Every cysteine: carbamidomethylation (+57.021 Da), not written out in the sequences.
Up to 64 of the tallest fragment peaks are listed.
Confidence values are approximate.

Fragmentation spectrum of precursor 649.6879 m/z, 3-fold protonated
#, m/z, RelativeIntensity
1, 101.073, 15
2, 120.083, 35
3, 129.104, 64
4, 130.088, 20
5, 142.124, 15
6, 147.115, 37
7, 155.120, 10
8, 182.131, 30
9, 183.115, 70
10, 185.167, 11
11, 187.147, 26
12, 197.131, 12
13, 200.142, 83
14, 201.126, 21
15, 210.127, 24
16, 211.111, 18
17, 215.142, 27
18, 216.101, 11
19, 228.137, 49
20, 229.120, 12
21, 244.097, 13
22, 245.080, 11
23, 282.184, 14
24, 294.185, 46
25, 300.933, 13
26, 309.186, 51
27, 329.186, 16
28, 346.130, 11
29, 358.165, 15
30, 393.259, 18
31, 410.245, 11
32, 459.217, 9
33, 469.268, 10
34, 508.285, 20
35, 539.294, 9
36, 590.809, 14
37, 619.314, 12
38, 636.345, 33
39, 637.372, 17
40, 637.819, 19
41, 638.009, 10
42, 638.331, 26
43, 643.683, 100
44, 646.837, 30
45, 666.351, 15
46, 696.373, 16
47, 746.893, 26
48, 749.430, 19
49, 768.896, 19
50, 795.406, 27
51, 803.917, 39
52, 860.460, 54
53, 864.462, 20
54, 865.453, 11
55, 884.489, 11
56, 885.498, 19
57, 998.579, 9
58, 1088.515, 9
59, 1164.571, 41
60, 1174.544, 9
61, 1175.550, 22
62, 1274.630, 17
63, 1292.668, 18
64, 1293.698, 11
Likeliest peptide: QVLNTVKGDQDIQDVFK (0.99)
Modifications: none
Formula: C85H139N23O29
Monoisotopic mass: 1946.0109 Da
Precursor mass error: +15.9 ppm
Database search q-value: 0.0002
Protein's organism: Carnobacterium maltaromaticum
Precursor neutral mass: 1946.042 Da
Residues whose order the peaks leave open: Q1-V2, G8-Q10
Ions assigned:
147.115: y1
294.185: y2
393.259: y3
197.131: y3^2+
508.285: y4
636.345: y5
749.430: y6
864.462: y7
1164.571: y10
1292.668: y11
646.837: y11^2+
696.373: y12^2+
746.893: y13^2+
803.917: y14^2+
860.460: y15^2+
228.137: b2
129.104: y1-H2O
130.088: y1-NH3
619.314: y5-NH3
795.406: y14-NH3^2+
210.127: b2-H2O
211.111: b2-NH3
539.294: b5-NH3
637.372: b6-H2O
469.268: b9-H2O^2+
590.809: b11-H2O^2+
1293.698: b12-H2O
768.896: b14-H2O^2+
101.073: a1
200.142: a2
643.683: parent-H2O^3+
183.115: internal TV-H2O
201.126: internal TV
216.101: internal NT
229.120: internal DI
244.097: internal DQ
329.186: internal LNT
120.083: immonium F

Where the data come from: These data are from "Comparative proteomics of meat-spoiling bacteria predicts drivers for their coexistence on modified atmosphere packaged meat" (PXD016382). Sample conditions: material: bacterial cells; medium: meat simulation medium; time: exponential growth phase. The sample was digested using trypsin. Mass spectrometer Q Exactive HF-X, fragmentation HCD.